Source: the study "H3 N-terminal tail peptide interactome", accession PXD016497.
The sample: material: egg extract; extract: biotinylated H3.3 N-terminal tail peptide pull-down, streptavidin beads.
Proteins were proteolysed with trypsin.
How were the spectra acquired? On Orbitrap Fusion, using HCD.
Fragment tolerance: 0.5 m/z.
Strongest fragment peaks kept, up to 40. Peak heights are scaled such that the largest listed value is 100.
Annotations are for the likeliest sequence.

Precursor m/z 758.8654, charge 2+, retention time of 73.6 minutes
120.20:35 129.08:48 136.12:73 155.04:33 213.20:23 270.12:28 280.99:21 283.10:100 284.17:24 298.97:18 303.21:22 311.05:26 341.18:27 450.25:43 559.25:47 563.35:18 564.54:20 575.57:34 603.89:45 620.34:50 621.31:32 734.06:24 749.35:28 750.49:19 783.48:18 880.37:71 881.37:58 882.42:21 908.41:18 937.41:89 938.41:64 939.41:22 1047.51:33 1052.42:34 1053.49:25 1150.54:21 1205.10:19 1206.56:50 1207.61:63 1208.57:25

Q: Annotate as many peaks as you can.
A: 303.21 [y3 +AGR], 450.25 [y4 +F], 563.35 [y5 +I], 620.34 [y6 +G], 783.48 [y7 +Y], 880.37 [y8 +P], 937.41 [y9 +G], 1052.42 [y10 +D], 575.57 [y11(2+) +P], 1206.56 [y12 +G], 603.89 [y12(2+)], 311.05 [b2 +FY], 283.10 [a2], 136.12 [Imm-Y], 938.41 [y9+i], 1053.49 [y10+i]

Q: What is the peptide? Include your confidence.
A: FYGPDGPYGIFAGR
Confidence: strong

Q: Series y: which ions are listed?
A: y3, y4, y5, y6, y7, y8, y9, y10, y11 and y12.

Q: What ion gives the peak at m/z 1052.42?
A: Ion y10 is the peak at m/z 1052.42: the last 10 residues (DGPYGIFAGR), charge 1+.

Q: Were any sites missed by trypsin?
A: It has none.